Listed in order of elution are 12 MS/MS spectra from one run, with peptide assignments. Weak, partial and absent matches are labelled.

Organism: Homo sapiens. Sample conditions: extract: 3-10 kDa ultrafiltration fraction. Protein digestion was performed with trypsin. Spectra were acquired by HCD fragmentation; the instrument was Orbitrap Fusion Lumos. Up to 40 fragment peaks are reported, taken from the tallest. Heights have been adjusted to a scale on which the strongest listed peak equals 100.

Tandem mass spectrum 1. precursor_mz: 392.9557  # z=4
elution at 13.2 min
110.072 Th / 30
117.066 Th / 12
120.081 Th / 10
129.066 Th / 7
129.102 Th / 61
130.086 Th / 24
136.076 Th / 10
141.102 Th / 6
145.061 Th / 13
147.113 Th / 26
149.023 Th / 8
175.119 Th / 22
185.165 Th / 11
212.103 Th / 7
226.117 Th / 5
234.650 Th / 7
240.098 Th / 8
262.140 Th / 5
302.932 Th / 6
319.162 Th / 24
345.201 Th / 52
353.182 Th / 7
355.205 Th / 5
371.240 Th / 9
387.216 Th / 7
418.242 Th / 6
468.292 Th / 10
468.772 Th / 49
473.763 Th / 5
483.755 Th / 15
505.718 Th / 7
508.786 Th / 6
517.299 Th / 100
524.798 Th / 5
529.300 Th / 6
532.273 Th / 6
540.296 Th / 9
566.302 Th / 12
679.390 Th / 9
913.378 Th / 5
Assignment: QQLVDKHSTGGVGDK
Assignment confidence: probable
Calculated monoisotopic mass: 1567.7954 Da; Intensity explained: 32%; Cleavages seen: 4 of 14; Observed mass: 1567.794 Da
Fragment matches: 110.07 is imm H, 129.10 is y1-H2O, 130.09 is y1-NH3, 147.11 is y1, 240.10 is b2-NH3, 262.14 is y2, 319.16 is y3, 353.18 is b3-NH3, 532.27 is y6, 566.30 is b5-H2O

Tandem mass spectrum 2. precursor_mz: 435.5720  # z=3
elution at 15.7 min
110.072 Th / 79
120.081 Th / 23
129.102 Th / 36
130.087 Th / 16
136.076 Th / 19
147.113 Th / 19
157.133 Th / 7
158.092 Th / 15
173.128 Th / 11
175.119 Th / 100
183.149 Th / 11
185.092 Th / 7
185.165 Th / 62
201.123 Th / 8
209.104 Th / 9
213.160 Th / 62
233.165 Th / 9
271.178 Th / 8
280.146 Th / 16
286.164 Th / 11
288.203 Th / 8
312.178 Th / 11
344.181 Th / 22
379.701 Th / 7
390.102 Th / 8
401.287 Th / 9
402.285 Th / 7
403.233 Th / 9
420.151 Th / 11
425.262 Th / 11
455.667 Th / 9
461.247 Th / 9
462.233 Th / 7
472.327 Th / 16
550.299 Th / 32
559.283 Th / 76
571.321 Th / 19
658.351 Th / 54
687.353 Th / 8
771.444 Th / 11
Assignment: GTTHHDALAILR
Assignment confidence: probable
Calculated monoisotopic mass: 1303.6997 Da; Intensity explained: 27%; Cleavages seen: 4 of 11; Observed mass: 1303.694 Da
Fragment matches: 110.07 is imm H, 158.09 is y1-NH3, 175.12 is y1, 271.18 is y2-NH3, 288.20 is y2, 401.29 is y3, 472.33 is y4

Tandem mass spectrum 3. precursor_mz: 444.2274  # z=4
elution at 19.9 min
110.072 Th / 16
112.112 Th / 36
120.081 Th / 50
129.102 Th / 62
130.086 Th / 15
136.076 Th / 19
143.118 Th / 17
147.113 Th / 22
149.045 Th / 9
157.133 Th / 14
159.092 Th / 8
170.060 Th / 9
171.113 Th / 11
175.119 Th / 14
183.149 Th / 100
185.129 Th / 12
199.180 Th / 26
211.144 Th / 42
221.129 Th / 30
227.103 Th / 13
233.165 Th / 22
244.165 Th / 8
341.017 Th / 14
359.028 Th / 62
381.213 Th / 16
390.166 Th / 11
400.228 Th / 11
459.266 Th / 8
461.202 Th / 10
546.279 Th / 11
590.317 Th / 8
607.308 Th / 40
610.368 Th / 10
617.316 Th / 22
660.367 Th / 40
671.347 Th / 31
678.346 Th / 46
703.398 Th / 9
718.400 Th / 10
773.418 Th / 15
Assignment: IFINNEWHDSVSGKK
Assignment confidence: uncertain
Observed mass: 1772.880 Da
Fragment matches: 110.07 is imm H, 120.08 is imm F, 129.10 is y1-H2O, 130.09 is y1-NH3, 147.11 is y1, 159.09 is imm W, 233.17 is a2

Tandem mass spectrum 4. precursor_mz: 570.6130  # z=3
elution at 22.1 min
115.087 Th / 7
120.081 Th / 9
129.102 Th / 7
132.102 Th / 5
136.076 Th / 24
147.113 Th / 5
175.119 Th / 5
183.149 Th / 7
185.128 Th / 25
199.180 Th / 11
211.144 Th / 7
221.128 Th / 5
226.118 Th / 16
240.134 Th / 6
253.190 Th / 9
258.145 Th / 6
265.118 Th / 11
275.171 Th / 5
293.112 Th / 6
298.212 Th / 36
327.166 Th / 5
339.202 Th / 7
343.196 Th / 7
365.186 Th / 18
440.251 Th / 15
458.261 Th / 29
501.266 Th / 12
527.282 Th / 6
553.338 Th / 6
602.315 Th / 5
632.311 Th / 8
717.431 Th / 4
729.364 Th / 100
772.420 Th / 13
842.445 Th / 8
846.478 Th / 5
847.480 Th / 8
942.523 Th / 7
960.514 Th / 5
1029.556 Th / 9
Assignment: AASGFNAMEDAQTLRK
Assignment confidence: uncertain
Observed mass: 1708.817 Da
Fragment matches: 115.09 is a2, 120.08 is imm F, 129.10 is y1-H2O, 147.11 is y1, 960.51 is y8
Probable co-eluting peptide: LAIIPGGGGTQR/2 at m/z 570.33, with 175.12 is y1, 185.13 is b2, 298.21 is b3, 632.31 is y7, 729.36 is y8, 842.45 is y9

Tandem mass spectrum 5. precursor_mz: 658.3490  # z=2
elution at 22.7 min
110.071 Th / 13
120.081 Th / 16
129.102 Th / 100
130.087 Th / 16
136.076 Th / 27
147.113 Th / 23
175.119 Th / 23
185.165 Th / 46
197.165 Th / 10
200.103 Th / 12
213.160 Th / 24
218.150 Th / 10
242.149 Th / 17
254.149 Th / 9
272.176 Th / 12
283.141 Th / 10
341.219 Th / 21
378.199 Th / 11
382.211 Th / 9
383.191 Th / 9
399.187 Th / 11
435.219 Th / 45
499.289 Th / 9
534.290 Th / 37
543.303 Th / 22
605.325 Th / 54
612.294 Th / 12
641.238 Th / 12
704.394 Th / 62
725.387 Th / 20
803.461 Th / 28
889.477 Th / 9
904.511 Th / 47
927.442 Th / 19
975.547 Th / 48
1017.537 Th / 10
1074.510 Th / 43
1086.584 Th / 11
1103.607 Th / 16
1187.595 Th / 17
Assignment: KLFSDLGSSYAK
Assignment confidence: secure
Calculated monoisotopic mass: 1314.6820 Da; Intensity explained: 38%; Cleavages seen: 7 of 11; Observed mass: 1314.683 Da
Fragment matches: 120.08 is imm F, 129.10 is y1-H2O, 130.09 is y1-NH3, 136.08 is imm Y, 147.11 is y1, 218.15 is y2, 612.29 is y6, 704.39 is b6, 725.39 is y7, 927.44 is y9, 1074.51 is y10, 1187.60 is y11
Probable co-eluting peptide: VLQATVVAVGSGSK/2 at m/z 658.38, with 213.16 is b2, 341.22 is b3, 378.20 is y4, 435.22 is y5, 534.29 is y6, 605.33 is y7, 803.46 is y9, 904.51 is y10, 975.55 is y11, 1103.61 is y12

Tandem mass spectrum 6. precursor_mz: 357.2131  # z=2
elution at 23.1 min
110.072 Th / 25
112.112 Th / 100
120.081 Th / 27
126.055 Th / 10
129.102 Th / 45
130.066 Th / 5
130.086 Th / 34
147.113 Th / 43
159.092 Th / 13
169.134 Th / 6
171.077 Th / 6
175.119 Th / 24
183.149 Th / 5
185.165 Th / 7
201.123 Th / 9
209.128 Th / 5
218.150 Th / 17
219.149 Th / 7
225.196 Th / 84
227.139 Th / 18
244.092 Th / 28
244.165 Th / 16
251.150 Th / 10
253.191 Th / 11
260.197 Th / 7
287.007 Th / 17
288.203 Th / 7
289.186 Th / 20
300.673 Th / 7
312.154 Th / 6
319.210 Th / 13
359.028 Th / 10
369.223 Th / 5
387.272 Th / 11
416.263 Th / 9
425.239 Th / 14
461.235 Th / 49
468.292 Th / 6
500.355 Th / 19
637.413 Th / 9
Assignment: IVPEGAK
Assignment confidence: probable
Calculated monoisotopic mass: 712.4119 Da; Intensity explained: 21%; Cleavages seen: 3 of 6; Observed mass: 712.412 Da
Fragment matches: 129.10 is y1-H2O, 130.09 is y1-NH3, 147.11 is y1, 185.17 is a2, 201.12 is y2-NH3, 218.15 is y2, 300.67 is y6 2+

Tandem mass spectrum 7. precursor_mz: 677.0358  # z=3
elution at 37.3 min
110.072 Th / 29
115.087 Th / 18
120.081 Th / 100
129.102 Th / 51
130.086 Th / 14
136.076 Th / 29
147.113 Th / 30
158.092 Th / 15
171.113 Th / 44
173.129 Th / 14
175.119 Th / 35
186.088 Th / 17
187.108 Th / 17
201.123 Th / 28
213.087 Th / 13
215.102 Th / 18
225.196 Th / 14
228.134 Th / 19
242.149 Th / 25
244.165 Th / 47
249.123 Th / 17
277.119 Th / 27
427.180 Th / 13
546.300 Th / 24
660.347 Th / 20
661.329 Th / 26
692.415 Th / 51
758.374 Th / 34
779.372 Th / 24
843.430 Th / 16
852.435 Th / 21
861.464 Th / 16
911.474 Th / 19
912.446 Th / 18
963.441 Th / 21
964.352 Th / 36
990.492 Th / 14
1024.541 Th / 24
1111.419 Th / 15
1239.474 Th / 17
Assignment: SIFHQLANLPTDPPTIHK
Assignment confidence: probable
Calculated monoisotopic mass: 2028.0793 Da; Intensity explained: 37%; Cleavages seen: 4 of 17; Observed mass: 2028.086 Da
Fragment matches: 110.07 is imm H, 120.08 is imm F, 129.10 is y1-H2O, 130.09 is y1-NH3, 147.11 is y1, 173.13 is a2, 201.12 is b2, 546.30 is internal-PPTIH, 660.35 is b12-H2O 2+, 692.42 is y6, 911.47 is b8

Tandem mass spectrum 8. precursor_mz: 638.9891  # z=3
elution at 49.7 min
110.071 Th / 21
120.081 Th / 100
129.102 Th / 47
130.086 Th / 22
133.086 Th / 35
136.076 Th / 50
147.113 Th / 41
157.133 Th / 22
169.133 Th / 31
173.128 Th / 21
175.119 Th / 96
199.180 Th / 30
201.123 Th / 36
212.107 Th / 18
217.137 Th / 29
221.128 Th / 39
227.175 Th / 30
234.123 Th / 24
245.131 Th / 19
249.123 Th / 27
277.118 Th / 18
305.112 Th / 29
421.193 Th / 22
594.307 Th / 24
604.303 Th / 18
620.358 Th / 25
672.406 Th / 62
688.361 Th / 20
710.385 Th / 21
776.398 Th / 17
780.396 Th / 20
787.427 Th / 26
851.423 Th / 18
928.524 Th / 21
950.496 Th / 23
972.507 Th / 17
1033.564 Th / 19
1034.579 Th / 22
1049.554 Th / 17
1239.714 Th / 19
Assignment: NFEQVAFDETKNVFVK
Assignment confidence: uncertain
Observed mass: 1913.945 Da
Fragment matches: 120.08 is imm F, 129.10 is y1-H2O, 130.09 is y1-NH3, 147.11 is y1, 234.12 is a2

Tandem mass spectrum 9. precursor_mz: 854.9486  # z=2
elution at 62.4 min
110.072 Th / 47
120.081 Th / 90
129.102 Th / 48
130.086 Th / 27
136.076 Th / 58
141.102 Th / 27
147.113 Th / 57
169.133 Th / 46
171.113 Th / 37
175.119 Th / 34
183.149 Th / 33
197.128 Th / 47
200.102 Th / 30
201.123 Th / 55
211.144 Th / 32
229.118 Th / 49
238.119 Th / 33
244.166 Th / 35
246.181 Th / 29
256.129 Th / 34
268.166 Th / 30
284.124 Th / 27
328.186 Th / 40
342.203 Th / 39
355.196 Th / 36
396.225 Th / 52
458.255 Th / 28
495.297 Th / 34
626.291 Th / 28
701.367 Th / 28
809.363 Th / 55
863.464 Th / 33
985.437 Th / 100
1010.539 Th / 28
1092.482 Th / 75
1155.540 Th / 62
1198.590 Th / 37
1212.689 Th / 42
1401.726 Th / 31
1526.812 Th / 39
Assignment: ILDVIGLPGEEDWPR
Assignment confidence: probable
Calculated monoisotopic mass: 1707.8832 Da; Intensity explained: 16%; Cleavages seen: 5 of 14; Observed mass: 1707.883 Da
Fragment matches: 175.12 is y1, 342.20 is b3, 458.26 is y3, 985.44 is y8, 1155.54 is y10

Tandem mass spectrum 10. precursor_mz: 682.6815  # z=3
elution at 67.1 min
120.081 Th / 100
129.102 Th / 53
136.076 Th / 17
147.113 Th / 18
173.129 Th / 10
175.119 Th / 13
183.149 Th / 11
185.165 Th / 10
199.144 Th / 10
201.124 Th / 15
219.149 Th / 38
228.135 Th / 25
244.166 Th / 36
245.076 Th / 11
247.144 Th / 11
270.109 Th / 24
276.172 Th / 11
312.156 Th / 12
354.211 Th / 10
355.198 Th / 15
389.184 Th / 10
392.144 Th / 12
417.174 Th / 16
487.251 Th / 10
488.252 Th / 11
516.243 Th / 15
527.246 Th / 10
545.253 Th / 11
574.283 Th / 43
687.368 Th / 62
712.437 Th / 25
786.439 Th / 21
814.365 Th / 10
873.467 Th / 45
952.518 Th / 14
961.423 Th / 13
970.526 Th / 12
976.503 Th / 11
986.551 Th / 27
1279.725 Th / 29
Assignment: ESLSQPGDFVLSVLSDQPK
Assignment confidence: secure
Calculated monoisotopic mass: 2045.0317 Da; Intensity explained: 73%; Cleavages seen: 11 of 18; Observed mass: 2045.023 Da
Fragment matches: 120.08 is imm F, 129.10 is y1-H2O, 147.11 is y1, 173.13 is internal-SL-CO, 201.12 is internal-SL, 219.15 is internal-FV-CO, 244.17 is y2, 247.14 is internal-FV, 270.11 is internal-PGD, 312.16 is b3-H2O, 354.21 is y3-H2O, 355.20 is y3-NH3, 417.17 is internal-PGDF, 487.25 is y4, 516.24 is internal-PGDFV, 527.25 is b5-H2O, 545.25 is b5, 574.28 is y5, 687.37 is y6, 786.44 is y7, 814.37 is b8, 873.47 is y8, 961.42 is b9, 986.55 is y9

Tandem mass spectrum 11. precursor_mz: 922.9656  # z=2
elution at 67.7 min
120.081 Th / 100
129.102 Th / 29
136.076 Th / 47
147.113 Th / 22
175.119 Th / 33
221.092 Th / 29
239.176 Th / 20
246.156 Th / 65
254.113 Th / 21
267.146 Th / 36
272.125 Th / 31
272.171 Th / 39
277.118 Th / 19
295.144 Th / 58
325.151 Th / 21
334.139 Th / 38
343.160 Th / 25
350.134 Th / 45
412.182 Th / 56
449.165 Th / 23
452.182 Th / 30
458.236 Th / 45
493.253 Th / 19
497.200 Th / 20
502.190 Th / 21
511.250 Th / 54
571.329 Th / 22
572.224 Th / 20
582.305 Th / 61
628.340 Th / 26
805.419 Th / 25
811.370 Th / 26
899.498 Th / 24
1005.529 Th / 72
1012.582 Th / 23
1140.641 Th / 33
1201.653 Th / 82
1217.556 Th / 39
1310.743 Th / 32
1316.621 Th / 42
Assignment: YGEFFPVPESILTSMK
Assignment confidence: probable
Calculated monoisotopic mass: 1843.9066 Da; Intensity explained: 33%; Cleavages seen: 6 of 15; Observed mass: 1843.917 Da
Fragment matches: 120.08 is imm F, 129.10 is y1-H2O, 136.08 is imm Y, 147.11 is y1, 221.09 is b2, 334.14 is internal-GEF, 350.13 is b3, 497.20 is b4, 1005.53 is y9, 1201.65 is y11

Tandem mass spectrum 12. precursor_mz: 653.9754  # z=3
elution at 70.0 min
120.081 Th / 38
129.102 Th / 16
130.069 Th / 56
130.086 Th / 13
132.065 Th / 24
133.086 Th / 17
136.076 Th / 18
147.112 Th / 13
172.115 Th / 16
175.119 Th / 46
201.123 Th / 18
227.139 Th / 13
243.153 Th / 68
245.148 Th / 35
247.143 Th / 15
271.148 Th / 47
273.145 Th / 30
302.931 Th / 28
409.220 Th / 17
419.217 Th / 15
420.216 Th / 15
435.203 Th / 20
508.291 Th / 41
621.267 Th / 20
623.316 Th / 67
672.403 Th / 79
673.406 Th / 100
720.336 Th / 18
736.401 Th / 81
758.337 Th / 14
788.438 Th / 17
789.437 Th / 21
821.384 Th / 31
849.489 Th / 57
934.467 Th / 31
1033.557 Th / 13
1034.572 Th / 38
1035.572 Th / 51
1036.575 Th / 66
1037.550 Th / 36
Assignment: MTELETAM(ox)GMIIDVFSR
Assignment confidence: favoured
Next best: M(ox)TELETAMGMIIDVFSR - outside chance
Too few site-determining ions to place the modification firmly.
Observed mass: 1958.904 Da
Fragment matches for the first candidate: 120.08 is imm F, 175.12 is y1, 409.22 is y3, 508.29 is y4, 623.32 is y5, 736.40 is y6, 758.34 is b7-H2O, 849.49 is y7, 1037.55 is y9